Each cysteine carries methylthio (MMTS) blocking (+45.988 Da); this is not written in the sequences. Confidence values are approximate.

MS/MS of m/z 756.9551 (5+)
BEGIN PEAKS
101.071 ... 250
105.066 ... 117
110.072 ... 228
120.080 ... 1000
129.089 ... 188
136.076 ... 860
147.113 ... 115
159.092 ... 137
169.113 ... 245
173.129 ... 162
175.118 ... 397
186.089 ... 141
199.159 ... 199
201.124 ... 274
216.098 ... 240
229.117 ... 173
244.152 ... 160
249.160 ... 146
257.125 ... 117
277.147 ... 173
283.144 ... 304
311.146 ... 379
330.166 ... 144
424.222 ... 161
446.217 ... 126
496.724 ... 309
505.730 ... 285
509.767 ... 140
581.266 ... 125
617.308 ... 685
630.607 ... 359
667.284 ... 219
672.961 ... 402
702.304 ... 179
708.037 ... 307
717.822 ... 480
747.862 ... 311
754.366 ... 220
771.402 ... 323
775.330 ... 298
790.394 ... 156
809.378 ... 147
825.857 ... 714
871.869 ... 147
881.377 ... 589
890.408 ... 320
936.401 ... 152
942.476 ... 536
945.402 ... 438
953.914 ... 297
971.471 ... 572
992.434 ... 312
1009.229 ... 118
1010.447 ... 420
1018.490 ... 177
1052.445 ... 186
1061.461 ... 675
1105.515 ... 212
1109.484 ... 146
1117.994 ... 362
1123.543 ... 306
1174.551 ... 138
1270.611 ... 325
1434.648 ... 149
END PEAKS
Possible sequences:
* VEDSHIQNSIFYLLSQQQTDGSFHDHHPVMDR: 99%
Monoisotopic mass: 3779.7387 Da
Precursor error: +0.1 ppm
Backbone bonds with an ion: 16 of 31
Assigned peaks:
BEGIN PEAKS
101.071 ... 250 Imm-Q
105.066 ... 117 none
110.072 ... 228 Imm-H
120.080 ... 1000 Imm-F
129.089 ... 188 none
136.076 ... 860 Imm-Y
147.113 ... 115 none
159.092 ... 137 none
169.113 ... 245 none
173.129 ... 162 none
175.118 ... 397 y1
186.089 ... 141 none
199.159 ... 199 none
201.124 ... 274 a2
216.098 ... 240 internal SQ
229.117 ... 173 b2
244.152 ... 160 none
249.160 ... 146 none
257.125 ... 117 internal QQ
277.147 ... 173 none
283.144 ... 304 none
311.146 ... 379 none
330.166 ... 144 none
424.222 ... 161 internal IFY
446.217 ... 126 y7^2
496.724 ... 309 b9-H2O^2
505.730 ... 285 b9^2
509.767 ... 140 none
581.266 ... 125 none
617.308 ... 685 y5
630.607 ... 359 none
667.284 ... 219 none
672.961 ... 402 none
702.304 ... 179 none
708.037 ... 307 none
717.822 ... 480 y12^2
747.862 ... 311 none
754.366 ... 220 y6
771.402 ... 323 none
775.330 ... 298 y13^2
790.394 ... 156 none
809.378 ... 147 b7
825.857 ... 714 y14^2
871.869 ... 147 none
881.377 ... 589 y15-NH3^2
890.408 ... 320 none
936.401 ... 152 none
942.476 ... 536 none
945.402 ... 438 y16-NH3^2
953.914 ... 297 y16^2
971.471 ... 572 none
992.434 ... 312 b9-H2O
1009.229 ... 118 none
1010.447 ... 420 b9
1018.490 ... 177 none
1052.445 ... 186 y18-H2O^2
1061.461 ... 675 y18^2
1105.515 ... 212 b10-H2O
1109.484 ... 146 y19-NH3^2
1117.994 ... 362 y19^2
1123.543 ... 306 b10
1174.551 ... 138 y20^2
1270.611 ... 325 b11
1434.648 ... 149 y12
END PEAKS

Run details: The material is from Gallus gallus. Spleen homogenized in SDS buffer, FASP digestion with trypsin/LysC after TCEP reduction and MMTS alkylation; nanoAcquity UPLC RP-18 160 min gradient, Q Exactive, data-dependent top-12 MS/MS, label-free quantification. Protein cleavage by trypsin. Acquired on Q Exactive.